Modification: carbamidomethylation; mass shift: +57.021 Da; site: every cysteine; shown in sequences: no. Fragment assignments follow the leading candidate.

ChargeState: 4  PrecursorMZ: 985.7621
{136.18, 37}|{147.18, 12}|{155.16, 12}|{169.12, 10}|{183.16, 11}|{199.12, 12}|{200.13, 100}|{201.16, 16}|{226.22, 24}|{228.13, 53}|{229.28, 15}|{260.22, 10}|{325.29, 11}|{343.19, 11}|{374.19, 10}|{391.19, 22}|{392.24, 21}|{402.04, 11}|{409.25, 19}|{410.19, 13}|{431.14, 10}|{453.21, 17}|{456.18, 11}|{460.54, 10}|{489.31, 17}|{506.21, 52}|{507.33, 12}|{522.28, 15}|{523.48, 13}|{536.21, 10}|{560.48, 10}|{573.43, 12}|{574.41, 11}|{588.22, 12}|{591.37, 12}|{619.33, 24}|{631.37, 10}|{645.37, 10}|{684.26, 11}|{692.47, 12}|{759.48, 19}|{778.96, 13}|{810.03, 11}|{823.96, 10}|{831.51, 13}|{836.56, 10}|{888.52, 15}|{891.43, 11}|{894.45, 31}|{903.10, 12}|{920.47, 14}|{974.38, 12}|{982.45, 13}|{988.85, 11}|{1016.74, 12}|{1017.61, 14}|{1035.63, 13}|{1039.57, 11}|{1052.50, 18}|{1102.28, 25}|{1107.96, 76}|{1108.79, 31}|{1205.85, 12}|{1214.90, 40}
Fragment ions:
a_2: 200.13
y_30+++: 1107.96
b_2: 228.13
b_4: 506.21
y_22++: 1214.90
Y immonium: 136.18
y_20++: 1102.28
b_5: 619.33
b_3: 391.19
y_13++: 759.48
y_19++: 1052.50
y_15++: 888.52
y_7: 920.47
y_8: 1035.63
y_1: 147.18
b_4 13C: 507.33
y_5: 692.47
y_17++: 988.85
y_4: 536.21
y_14++: 823.96
y_2: 260.22
b_3-NH3: 374.19
Assignment: NLYDLPPEEAKEIPQVAGSLEEALNALDLDREFLK, probability 99%
Modified residues: none
Formula: C176H279N43O59
Theoretical neutral mass: 3939.0153 Da
Intensity explained: 51%
Cleavages seen: 17 of 34
Observed mass: 3939.019 Da

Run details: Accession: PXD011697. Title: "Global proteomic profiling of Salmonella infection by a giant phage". Species of origin: Salmonella phage SPN3US. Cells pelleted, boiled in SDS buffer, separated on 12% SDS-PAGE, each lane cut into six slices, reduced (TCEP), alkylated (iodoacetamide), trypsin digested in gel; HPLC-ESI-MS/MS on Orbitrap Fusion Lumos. Conditions of this sample: material: cells; medium: M9CA medium with glucose. Digestion protease: trypsin. Data acquired on Orbitrap Fusion Lumos. Fragments were measured at unit resolution, so match them within 0.5 m/z.